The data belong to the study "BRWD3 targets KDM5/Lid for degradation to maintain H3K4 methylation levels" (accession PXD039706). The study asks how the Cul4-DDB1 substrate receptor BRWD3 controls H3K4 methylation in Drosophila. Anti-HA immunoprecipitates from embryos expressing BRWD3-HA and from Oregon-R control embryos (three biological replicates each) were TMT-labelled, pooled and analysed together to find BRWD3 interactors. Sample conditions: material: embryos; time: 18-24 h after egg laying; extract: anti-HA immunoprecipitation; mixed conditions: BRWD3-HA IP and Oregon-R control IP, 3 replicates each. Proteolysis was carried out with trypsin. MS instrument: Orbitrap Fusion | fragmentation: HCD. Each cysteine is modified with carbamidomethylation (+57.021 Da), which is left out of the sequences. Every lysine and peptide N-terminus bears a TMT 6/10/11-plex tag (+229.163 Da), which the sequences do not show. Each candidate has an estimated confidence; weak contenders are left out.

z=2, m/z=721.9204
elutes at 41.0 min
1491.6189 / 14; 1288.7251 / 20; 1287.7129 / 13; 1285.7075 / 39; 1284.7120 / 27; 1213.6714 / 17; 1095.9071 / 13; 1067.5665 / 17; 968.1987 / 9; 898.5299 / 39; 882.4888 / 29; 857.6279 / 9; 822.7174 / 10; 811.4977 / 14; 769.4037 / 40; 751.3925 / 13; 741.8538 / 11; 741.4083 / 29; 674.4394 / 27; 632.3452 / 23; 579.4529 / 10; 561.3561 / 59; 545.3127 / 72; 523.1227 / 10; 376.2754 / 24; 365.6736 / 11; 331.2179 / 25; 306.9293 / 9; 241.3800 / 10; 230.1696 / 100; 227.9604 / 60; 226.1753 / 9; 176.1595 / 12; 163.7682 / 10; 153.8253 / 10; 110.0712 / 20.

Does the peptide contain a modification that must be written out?
None to report.

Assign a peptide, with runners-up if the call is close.
TVDSHLGQK, 0.99

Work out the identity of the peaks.
230.1696 whole tag
545.3127 b3
561.3561 y3
769.4037 b5
898.5299 y6
882.4888 b6
741.4083 a5
674.4394 y4
331.2179 b1
376.2754 y1
632.3452 b4
110.0712 Imm-H
1067.5665 b8
811.4977 y5
751.3925 b5-H2O

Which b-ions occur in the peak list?
b1, b3, b4, b5, b6 and b8.

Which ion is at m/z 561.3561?
m/z 561.3561 is y3: the last 3 residues (GQK), charge 1+.